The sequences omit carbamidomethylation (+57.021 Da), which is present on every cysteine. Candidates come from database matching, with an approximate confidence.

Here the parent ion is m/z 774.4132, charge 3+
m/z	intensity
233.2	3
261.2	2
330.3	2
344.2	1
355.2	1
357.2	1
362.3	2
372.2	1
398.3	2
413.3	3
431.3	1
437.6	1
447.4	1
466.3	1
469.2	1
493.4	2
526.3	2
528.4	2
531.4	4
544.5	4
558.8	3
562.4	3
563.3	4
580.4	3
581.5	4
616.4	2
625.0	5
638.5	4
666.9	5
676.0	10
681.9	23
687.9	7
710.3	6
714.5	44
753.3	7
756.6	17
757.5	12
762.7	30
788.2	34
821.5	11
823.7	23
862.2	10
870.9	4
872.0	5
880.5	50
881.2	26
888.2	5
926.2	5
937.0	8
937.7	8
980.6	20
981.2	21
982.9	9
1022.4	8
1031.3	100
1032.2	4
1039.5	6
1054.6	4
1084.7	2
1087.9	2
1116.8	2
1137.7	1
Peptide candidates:
  FLTSLNAFPVDR(+10)ENPGPSTLK(+8)	confident
Mass error: -0.2 ppm
Share of listed intensity explained: 57%
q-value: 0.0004
Source protein: 1-acyl-sn-glycerol-3-phosphate acyltransferase (plsC, A0A0H3K8S4)
Species: Staphylococcus aureus
Precursor neutral mass: 2320.218 Da
Assignments: 821.5 (y8), 558.8 (y10++), 616.4 (y11++), 714.5 (y13++), 788.2 (y14++), 823.7 (y15++), 880.5 (y16++), 937.0 (y17++), 980.6 (y18++), 1031.3 (y19++), 687.9 (y19+++), 1087.9 (y20++), 261.2 (b2), 562.4 (b5), 681.9 (y19-H2O+++), 233.2 (a2)

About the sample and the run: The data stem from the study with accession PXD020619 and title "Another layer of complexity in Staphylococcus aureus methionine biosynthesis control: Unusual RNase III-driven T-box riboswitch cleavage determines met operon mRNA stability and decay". Taxon: Staphylococcus aureus subsp. aureus str. Newman. Conditions of this sample: strain: Newman; material: cells; medium: chemically defined medium without methionine; treatment: methionine addition after methionine deprivation; dose: 10 mM methionine. The peptides result from digestion with trypsin. Fragment m/z values are accurate only to about 0.5.